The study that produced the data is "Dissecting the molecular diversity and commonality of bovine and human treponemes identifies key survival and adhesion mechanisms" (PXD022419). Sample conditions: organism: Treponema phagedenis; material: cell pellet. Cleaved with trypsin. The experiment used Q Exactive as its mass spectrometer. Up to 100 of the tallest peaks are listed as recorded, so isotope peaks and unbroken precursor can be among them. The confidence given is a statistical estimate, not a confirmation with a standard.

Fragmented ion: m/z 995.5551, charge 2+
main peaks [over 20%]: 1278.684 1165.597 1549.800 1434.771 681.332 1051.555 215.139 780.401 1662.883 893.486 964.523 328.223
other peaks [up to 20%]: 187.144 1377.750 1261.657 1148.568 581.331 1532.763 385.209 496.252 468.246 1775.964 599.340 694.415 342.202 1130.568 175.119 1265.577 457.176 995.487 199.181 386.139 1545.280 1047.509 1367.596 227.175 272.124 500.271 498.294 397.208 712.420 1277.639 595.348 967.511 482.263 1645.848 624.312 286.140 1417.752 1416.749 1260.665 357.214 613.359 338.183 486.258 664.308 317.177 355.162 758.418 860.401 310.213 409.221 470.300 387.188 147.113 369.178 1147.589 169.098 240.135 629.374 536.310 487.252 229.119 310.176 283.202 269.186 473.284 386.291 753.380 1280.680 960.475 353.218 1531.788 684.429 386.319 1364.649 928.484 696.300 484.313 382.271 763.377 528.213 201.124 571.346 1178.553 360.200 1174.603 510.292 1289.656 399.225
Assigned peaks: 175.119 y1, 201.124 b2, 369.178 b3-H2O, 387.188 b3, 482.263 b4-H2O, 500.271 b4, 595.348 b5-H2O, 613.359 b5, 684.429 a6, 694.415 b6-H2O, 712.420 b6, 964.523 y9, 1260.665 y12-H2O, 1261.657 y12-NH3, 1278.684 y12, 1377.750 y13
Interpretation: SIE[Carbamidomethyl]IIVDKAGAVYIGTQR
Confidence: very low
Could also be: [Carbamidomethyl]-SIEIIVDKAGAVYIGTQR [very low]
Positional isomers that this scan does not fully resolve.